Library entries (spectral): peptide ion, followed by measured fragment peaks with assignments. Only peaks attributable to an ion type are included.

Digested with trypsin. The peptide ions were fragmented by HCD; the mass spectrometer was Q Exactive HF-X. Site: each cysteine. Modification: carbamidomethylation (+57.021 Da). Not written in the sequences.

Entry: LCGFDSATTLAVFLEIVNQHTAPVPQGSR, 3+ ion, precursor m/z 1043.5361
215.603	100	y4-NH3++
246.126	21	a2
274.121	58	b2
331.143	24	b3
544.285	85	y5
740.397	51	y7
811.442	46	y8
912.488	46	y9
947.001	33	y17++
1032.042	50	y19++
1049.540	34	y10
1088.597	31	y20++
1139.119	29	y21++
1189.640	40	y22++
1216.157	18	y23-H2O++
1225.162	21	y23++
1291.638	46	y12
1326.168	41	y25++
1390.701	34	y13
1428.229	32	y27++
1503.790	32	y14
1745.931	31	y16
1892.976	31	y17
Match confidence: 0.99

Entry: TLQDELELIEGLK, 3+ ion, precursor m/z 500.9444
129.102	65	y1-H2O
130.086	31	y1-NH3
147.112	83	y1
187.144	70	a2
197.128	24	b2-H2O
215.140	43	b2
260.197	74	y2
300.155	32	int(IEG)
317.217	64	y3
343.198	23	b3
373.133	31	int(QDE)
428.251	37	y4-H2O
446.260	70	y4
559.347	100	y5
569.254	27	b5-H2O
587.265	29	b5
672.426	77	y6
801.467	46	y7
Match confidence: 0.99